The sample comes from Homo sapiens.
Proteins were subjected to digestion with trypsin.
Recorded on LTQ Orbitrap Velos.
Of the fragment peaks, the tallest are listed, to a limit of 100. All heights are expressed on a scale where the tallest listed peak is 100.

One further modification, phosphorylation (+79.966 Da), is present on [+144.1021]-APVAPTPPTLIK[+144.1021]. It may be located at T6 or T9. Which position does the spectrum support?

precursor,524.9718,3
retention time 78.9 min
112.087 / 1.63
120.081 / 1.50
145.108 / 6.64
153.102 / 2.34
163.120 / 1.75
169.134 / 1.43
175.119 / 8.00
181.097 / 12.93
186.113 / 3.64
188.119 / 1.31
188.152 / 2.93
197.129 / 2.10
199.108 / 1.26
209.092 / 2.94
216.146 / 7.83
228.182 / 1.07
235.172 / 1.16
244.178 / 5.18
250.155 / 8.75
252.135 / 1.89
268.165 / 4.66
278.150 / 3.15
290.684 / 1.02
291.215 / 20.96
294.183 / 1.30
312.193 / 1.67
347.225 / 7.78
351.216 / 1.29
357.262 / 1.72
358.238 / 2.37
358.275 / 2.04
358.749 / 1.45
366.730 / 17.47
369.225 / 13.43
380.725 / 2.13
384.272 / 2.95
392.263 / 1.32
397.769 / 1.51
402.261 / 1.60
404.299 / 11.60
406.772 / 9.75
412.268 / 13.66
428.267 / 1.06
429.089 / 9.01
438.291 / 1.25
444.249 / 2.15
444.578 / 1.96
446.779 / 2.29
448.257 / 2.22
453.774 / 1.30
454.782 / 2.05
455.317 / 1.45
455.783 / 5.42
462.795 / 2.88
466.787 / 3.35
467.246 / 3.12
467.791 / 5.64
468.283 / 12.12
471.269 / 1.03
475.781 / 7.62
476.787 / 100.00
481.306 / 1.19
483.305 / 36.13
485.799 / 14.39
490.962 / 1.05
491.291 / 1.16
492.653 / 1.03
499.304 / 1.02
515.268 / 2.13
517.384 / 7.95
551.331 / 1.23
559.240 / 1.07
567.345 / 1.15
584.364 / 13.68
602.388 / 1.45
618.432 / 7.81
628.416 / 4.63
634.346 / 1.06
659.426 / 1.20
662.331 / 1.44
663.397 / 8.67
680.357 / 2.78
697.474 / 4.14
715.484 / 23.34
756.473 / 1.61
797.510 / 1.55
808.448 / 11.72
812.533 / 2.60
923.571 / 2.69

A modification at T6 accounts for y6²⁺ at 406.772, y4 at 618.432 and y5 at 715.484, whereas one at T9 does not. Localized to T6: [+144.1021]-APVAPT[+79.9663]PPTLIK[+144.1021].

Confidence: 0.99
Matched peaks: 145.108 [tag ion], 188.152 [a1], 216.146 [b1], 268.165 [int(PVA)], 291.215 [y1], 294.183 [int(PTL-H2O)], 312.193 [int(PTL)], 384.272 [a3], 397.769 [y6-H2O²⁺], 404.299 [y2], 406.772 [y6²⁺], 412.268 [b3], 455.317 [a4], 483.305 [b4], 517.384 [y3], 618.432 [y4], 663.397 [b6-H3PO4], 697.474 [y5-H2O], 715.484 [y5], 812.533 [y6]